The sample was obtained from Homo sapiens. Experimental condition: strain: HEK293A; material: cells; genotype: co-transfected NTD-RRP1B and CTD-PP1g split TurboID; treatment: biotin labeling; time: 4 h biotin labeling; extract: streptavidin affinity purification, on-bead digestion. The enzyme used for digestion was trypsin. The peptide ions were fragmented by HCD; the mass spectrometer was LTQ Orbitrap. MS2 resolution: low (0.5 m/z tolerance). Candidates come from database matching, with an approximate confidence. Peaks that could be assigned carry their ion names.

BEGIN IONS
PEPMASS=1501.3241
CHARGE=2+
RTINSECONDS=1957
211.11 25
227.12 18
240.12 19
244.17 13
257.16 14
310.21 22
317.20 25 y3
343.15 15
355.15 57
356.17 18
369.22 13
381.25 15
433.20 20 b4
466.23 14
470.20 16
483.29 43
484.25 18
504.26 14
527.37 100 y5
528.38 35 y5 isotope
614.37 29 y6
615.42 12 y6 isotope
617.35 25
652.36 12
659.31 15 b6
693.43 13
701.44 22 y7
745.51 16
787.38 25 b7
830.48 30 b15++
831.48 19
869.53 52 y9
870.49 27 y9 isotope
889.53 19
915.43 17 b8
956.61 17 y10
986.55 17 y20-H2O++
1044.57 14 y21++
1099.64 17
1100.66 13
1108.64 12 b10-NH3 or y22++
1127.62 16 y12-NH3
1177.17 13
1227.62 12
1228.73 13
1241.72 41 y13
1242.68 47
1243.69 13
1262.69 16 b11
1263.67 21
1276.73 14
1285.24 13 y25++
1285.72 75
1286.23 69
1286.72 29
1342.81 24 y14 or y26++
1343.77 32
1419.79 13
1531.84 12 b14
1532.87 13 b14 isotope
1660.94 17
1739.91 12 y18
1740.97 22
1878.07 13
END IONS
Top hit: VAFDPEQKPLHGVLKTPTSSPASSPLVAK
Estimated probability: 99%
PTMs: none
Formula: C136H221N35O41
Monoisotopic mass: 3000.6284 Da
Mass error: +1.7 ppm
Share of listed intensity explained: 42%
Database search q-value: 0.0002
Protein match: Ribosomal RNA processing protein 1 homolog B (RRP1B, Q14684)
Residues: 713-741
Residues the ladder does not order: V1-D4, P5-E6, P9-H11, G12-L14, P17-S19, P21-A22, P25-L26, V27-K29